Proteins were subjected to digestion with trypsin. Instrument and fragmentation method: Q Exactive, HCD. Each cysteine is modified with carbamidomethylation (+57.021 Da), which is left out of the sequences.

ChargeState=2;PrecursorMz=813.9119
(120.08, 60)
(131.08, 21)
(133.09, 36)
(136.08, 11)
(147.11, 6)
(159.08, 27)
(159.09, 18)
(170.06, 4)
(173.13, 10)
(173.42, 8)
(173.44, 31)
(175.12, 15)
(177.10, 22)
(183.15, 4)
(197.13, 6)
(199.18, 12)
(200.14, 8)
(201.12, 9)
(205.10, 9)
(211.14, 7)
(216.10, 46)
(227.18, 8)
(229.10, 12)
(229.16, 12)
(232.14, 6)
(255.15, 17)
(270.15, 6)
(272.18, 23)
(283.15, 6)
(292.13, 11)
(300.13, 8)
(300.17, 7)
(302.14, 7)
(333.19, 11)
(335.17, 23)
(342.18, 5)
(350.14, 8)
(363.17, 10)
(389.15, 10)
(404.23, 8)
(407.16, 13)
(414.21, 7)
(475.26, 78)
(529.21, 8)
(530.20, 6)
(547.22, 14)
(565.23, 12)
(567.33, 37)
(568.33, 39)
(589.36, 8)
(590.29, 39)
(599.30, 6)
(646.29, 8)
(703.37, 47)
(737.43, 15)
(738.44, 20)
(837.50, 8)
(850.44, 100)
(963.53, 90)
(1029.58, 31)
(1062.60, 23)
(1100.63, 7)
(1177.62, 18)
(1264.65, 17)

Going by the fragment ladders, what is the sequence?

Precursor (2+) at m/z 813.9119: neutral mass 1625.809 Da.

y ions, from the C-terminus, starting at water plus a proton (19.018):
y1 175.12: +156.10 = R
y2 232.14: +57.02 = G
y3 333.19: +101.05 = T
y4 404.23: +71.04 = A
y5 475.26: +71.03 = A
y6 590.29: +115.03 = D
y7 703.37: +113.08 = L/I
y8 850.44: +147.07 = F
y9 963.53: +113.09 = L/I
y10 1062.60: +99.07 = V
y11 1177.62: +115.02 = D
y12 1264.65: +87.03 = S
End of the y ladder to MH+: 362.17 = an open gap

Here is the b series, read from the N-terminus and starting from a proton (1.007):
b2 159.08: +158.07 = a gap consistent with A + S, or G + T
b3 216.10: +57.02 = G
b4 363.17: +147.07 = F
b6 565.23: +202.06 = a gap consistent with A + M, or D + S

Sequence with mass gaps: [158.07 Da]GFSDVLFLDAATGR. Leu and Ile weigh the same, so both are written L.

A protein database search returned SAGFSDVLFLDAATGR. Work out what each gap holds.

Gap 158.07 -> SA (158.069)
The whole peptide comes to 1625.805 Da, against 1625.809 measured.

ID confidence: very strong, 99%
What each peak is:
- 850.44: y8+
- 963.53: y9+
- 475.26: y5+
- 120.08: F immonium
- 703.37: y7+
- 216.10: b3+
- 590.29: y6+
- 159.08: b2+
- 1062.60: y10+
- 335.17: a4+
- 177.10: internal GF-CO
- 131.08: a2+
- 1177.62: y11+
- 1264.65: y12+
- 175.12: y1+
- 547.22: b6-H2O+
- 407.16: internal GFSD
- 565.23: b6+
- 292.13: internal GFS
- 333.19: y3+
- 363.17: b4+
- 205.10: internal GF
- 350.14: internal FSD
- 404.23: y4+
- 302.14: internal SDV
- 232.14: y2+